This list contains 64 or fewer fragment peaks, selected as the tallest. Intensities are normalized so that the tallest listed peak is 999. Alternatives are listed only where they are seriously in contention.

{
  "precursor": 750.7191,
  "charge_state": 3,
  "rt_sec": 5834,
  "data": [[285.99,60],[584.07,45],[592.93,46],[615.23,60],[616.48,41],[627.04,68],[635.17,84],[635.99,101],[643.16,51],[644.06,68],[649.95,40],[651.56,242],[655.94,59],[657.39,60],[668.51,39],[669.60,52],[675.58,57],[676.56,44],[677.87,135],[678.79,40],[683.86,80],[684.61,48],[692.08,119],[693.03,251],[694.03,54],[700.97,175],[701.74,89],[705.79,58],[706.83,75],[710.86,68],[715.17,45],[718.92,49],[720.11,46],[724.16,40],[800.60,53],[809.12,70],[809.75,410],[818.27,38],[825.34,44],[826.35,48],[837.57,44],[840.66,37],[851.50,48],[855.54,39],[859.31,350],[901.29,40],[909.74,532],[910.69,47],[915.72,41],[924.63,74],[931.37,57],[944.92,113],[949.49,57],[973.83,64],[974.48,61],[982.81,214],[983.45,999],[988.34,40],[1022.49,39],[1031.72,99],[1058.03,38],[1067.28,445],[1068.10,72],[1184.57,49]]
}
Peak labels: y12^2+ at 651.56, y13-18^2+ at 692.08, y13^2+ at 700.97, y15^2+ at 809.75, b15^2+ at 837.57, y16^2+ at 859.31, y17^2+ at 909.74, b17^2+ at 944.92, b9 at 949.49, y18^2+ at 983.45, b19^2+ at 1031.72, b20^2+ at 1067.28
Best candidate: DGIFTVC(cam)GVPDDKIRTISSAV (0.99)
Elemental formula: C97H160N26O33S | Theoretical neutral mass: 2249.1362 Da | Error: -0.3 ppm | Intensity explained: 52% | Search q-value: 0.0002 | Protein match: Histidine--tRNA ligase, mitochondrial (hts1, O43011) | Species: Schizosaccharomyces pombe | Observed mass: 2249.135 Da | Order not shown by the fragments: D1-I3, C7-G8, P10-R15, T16-I17

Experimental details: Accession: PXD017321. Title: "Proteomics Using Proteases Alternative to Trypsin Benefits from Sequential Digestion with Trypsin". The analysed material came from Schizosaccharomyces pombe OY26. Instrument used: LTQ Orbitrap Elite. Fragmentation used: CID. Fragment masses are of low resolution, good to about 0.5 m/z.